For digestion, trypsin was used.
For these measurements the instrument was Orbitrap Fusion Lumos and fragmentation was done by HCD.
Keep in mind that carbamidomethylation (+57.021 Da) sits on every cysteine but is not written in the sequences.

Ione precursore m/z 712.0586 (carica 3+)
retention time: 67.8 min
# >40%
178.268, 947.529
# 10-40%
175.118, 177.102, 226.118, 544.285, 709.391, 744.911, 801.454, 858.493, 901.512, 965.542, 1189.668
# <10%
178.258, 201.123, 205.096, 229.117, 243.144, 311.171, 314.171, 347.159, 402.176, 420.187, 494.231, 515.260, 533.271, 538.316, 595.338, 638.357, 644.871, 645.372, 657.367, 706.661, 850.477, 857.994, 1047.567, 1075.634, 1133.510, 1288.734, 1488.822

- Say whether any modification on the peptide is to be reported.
  Negative.

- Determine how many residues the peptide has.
  A total of 19 residues.

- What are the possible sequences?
  GFQSLLAEVNKPGTQYLLR
Estimated probability: 0.99

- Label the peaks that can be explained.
  947.529 [y8]; 801.454 [y14^2]; 744.911 [y13^2]; 177.102 [a2]; 901.512 [y16^2]; 1189.668 [y10]; 175.118 [y1]; 858.493 [y15^2 M+1]; 709.391 [y12^2]; 965.542 [y17^2]; 1075.634 [y9]; 243.144 [int. NK]; 595.338 [y10^2]; 314.171 [int. LAE]; 402.176 [b4-H2O]; 420.187 [b4]; 857.994 [y15^2]; 850.477 [y7]; 205.096 [b2]; 201.123 [int. SL]; 1288.734 [y11]; 538.316 [y9^2]; 645.372 [y11^2 M+1]; 1488.822 [y13]; 644.871 [y11^2]; 229.117 [int. EV]; 533.271 [b5]; 515.260 [b5-H2O]

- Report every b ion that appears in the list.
  b2, b4 and b5.

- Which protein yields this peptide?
  Serpin domain-containing protein (A0A8I5NMU2, Papio anubis), residues 179 to 197; it is shared, with other genes numbering 2.

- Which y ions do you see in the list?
  y1, y7, y8, y9, y10, y11, y12, y13, y14, y15, y16 and y17.